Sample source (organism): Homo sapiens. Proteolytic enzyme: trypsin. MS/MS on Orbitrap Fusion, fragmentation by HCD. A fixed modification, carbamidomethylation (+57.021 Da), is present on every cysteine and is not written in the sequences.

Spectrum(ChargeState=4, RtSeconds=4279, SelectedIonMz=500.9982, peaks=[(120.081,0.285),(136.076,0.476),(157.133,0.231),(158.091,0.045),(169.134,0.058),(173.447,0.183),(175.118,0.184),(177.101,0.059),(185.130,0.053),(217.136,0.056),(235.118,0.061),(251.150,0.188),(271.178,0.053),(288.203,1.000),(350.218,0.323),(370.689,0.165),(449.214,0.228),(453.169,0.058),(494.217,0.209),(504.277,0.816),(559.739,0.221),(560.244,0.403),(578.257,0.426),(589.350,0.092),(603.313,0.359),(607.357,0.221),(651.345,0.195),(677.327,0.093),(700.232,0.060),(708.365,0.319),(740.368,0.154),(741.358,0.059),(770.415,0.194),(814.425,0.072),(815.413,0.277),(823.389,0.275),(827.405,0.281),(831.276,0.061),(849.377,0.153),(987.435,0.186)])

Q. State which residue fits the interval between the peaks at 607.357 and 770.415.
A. Taking the difference yields 163.058, in agreement with tyrosine (Y), residue mass 163.063.

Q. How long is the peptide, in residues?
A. 17 residues.

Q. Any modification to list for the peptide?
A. No reportable modification.

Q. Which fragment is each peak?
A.
y1+ +R 175.118
y2+ +L 288.203
y5+ +AED 603.313
y6+ +H 740.368
y6++ 370.689
y7+ +S 827.405
y8+ +C 987.435
y8++ 494.217
y9++ +M 559.739
b2+ +IH 251.150
b3+ +V 350.218
b6+ +LSG 607.357
b7+ +Y 770.415
y1-NH3+ 158.091
y2-NH3+ 271.178
b6-H2O+ 589.350
Imm-Y 136.076

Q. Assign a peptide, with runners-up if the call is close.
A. IHVLSGYLMCSHAEDLR
Posterior probability: 99%

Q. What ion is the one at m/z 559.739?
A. The annotation at m/z 559.739 is y9++, which stands for the last 9 residues (MCSHAEDLR), charge 2+.

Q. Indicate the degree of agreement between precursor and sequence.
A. The theoretical value, m/z 500.9975, yields a relative error of +1.4 ppm.